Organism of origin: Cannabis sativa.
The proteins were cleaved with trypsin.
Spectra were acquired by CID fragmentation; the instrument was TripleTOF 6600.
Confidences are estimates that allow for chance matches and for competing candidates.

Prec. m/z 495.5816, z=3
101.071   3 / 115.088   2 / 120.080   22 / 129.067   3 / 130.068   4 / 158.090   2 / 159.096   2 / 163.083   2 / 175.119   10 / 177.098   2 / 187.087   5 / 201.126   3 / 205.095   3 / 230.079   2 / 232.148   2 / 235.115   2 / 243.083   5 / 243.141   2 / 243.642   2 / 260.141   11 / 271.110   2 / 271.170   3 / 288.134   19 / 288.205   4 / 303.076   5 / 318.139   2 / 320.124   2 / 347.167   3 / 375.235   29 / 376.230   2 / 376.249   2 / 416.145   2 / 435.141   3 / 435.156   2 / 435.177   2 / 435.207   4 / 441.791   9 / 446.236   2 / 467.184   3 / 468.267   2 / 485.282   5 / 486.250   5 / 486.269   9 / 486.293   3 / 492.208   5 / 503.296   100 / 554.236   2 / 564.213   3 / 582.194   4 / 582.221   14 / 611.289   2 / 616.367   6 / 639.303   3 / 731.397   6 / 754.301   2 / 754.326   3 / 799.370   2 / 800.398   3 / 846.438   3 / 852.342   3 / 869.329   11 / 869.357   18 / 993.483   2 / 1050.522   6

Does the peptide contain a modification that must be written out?
No, none.

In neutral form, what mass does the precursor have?
1483.723 Da, i.e. (m/z − 1.00728) × 3.

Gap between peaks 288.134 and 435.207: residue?
Gap: 147.073 | Match: phenylalanine (F) | Residue mass: 147.068

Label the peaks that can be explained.
175.119: y1 +R, 288.205: y2 +I, 375.235: y3 +S, 503.296: y4 +Q, 616.367: y5 +I, 731.397: y6 +D, 846.438: y7 +D, 993.483: y8 +F, 1050.522: y9 +G, 288.134: b2 +TW, 435.207: b3 +F, 639.303: b5 +GF, 754.326: b6 +D, 869.357: b7 +D, 158.090: y1-NH3, 485.282: y4-H2O, 486.269: y4-NH3, 243.141: y4-H2O²⁺, 243.642: y4-NH3²⁺, 260.141: a2, 201.126: internal SI, 320.124: internal GFD, 435.156: internal GFDD, 101.071: imm. Q, 120.080: imm. F

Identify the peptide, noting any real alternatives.
1. TWFGFDDIQSIR: 99%

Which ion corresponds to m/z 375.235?
m/z 375.235: y3, the last 3 residues (SIR), charge 1+.

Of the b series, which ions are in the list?
b2, b3, b5, b6 and b7.